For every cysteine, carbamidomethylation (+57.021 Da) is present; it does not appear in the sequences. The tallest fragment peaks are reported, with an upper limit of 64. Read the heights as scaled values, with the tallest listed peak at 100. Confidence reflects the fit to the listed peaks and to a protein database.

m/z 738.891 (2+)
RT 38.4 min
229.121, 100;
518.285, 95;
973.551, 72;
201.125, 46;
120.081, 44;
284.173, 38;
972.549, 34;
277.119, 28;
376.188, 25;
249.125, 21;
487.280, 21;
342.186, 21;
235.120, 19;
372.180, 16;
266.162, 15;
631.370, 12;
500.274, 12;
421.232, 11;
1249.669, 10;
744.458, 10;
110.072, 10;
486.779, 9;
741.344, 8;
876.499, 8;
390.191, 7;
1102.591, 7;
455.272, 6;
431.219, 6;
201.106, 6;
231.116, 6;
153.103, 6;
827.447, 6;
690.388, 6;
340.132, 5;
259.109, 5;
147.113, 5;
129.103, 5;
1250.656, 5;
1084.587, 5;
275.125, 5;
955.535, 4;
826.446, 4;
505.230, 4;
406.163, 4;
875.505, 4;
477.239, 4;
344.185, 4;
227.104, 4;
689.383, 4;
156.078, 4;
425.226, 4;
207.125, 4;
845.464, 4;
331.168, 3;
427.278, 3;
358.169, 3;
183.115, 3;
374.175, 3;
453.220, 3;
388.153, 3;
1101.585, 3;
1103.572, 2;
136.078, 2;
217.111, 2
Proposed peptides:
  VEFEPMLIPHHK (very strong)
PTMs: none
Monoisotopic mass: 1475.7595 Da
Matched intensity: 73%
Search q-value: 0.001
Source protein: Triacylglycerol hydrolase DDHD2 (DDHD2, O94830)
Location: 555-566
Observed mass: 1475.767 Da
Specificity: one end was not made by the enzyme
Residues the ladder does not order: V1-E2, P5-M6
Fragment annotation:
- 110.072: imm(H)
- 120.081: imm(F)
- 129.103: y1-H2O+
- 147.113: y1+
- 201.125: a2+
- 207.125: int PH-CO
- 227.104: int EP
- 229.121: b2+
- 235.120: int PH
- 249.125: int EF-CO
- 259.109: int EF-H2O
- 266.162: y2-H2O+
- 275.125: int HH
- 277.119: int EF
- 284.173: y2+
- 342.186: int PML
- 372.180: int PHH
- 374.175: int FEP
- 376.188: b3+
- 388.153: int EFE-H2O
- 406.163: int EFE
- 421.232: y3+
- 455.272: int PMLI
- 477.239: a4+
- 486.779: y8++
- 500.274: y4-H2O+
- 505.230: b4+
- 518.285: y4+
- 631.370: y5+
- 689.383: int PMLIPH
- 744.458: y6+
- 972.549: y8+
- 1101.585: y9+

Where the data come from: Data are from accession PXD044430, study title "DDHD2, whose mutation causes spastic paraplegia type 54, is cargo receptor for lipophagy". Sample: Homo sapiens. Sample details: strain: 293T; material: cell lysate; genotype: FLAG-DDHD2 overexpression; treatment: oleic acid; extract: anti-FLAG immunoprecipitation. The proteins underwent trypsin digestion. Instrument: Orbitrap Fusion Lumos, HCD.